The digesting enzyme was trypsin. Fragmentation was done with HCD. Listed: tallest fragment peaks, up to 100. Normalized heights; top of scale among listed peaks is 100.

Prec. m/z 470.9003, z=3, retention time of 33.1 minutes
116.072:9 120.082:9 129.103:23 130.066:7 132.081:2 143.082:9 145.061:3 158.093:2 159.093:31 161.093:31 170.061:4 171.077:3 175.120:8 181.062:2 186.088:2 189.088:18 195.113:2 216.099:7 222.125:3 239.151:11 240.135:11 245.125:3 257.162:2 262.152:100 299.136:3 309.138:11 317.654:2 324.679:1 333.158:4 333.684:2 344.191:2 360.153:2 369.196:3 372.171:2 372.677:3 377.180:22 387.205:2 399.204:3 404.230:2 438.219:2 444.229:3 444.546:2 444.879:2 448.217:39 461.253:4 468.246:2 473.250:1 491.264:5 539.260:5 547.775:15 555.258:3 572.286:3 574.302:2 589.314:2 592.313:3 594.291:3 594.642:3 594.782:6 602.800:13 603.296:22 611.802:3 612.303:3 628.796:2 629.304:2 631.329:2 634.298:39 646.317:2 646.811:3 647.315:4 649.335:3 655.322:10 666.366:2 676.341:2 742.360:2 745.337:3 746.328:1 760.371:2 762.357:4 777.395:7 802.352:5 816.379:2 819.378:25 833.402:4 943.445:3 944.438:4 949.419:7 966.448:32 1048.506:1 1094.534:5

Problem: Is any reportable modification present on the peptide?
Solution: No reportable modification.

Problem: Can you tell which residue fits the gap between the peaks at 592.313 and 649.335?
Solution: Observed difference: 57.022. Matching residue: glycine (G). Residue mass: 57.021.

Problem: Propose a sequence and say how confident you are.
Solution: TSQKFGQWADSR
Conf.: 0.99

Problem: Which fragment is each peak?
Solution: 120.082 is immonium F; 158.093 is y(1)-NH3; 159.093 is immonium W; 161.093 is a(2); 171.077 is b(2)-H2O; 175.120 is y(1); 186.088 is internal GQ; 189.088 is b(2); 216.099 is y(4)-NH3++; 245.125 is y(2)-NH3; 257.162 is internal QK; 262.152 is y(2); 299.136 is b(3)-H2O; 309.138 is y(5)-NH3++; 317.654 is y(5)++; 333.158 is internal FGQ; 360.153 is y(3)-NH3; 372.171 is internal GQW; 372.677 is y(6)-H2O++; 377.180 is y(3); 404.230 is internal QKF; 448.217 is y(4); 461.253 is internal QKFG; 491.264 is internal SQKF; 539.260 is y(9)-NH3++; 547.775 is y(9)++; 574.302 is b(5)-H2O; 592.313 is b(5); 602.800 is y(10)-H2O++; 603.296 is y(10)-NH3++; 611.802 is y(10)++; 612.303 is y(10)++ 13C; 631.329 is b(6)-H2O; 634.298 is y(5); 646.317 is y(11)-H2O++; 646.811 is y(11)-NH3++; 647.315 is y(11)-NH3++ 13C; 649.335 is b(6); 655.322 is y(11)++; 745.337 is y(6)-NH3; 760.371 is b(7)-NH3; 762.357 is y(6); 777.395 is b(7); 802.352 is y(7)-NH3; 819.378 is y(7); 949.419 is y(8)-NH3; 966.448 is y(8); 1094.534 is y(9)

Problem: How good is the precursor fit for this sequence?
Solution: +7.3 ppm, based on a calculated m/z of 470.8969.

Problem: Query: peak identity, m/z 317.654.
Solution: Identity of m/z 317.654: y(5)++ - the last 5 residues (WADSR), charge 2+.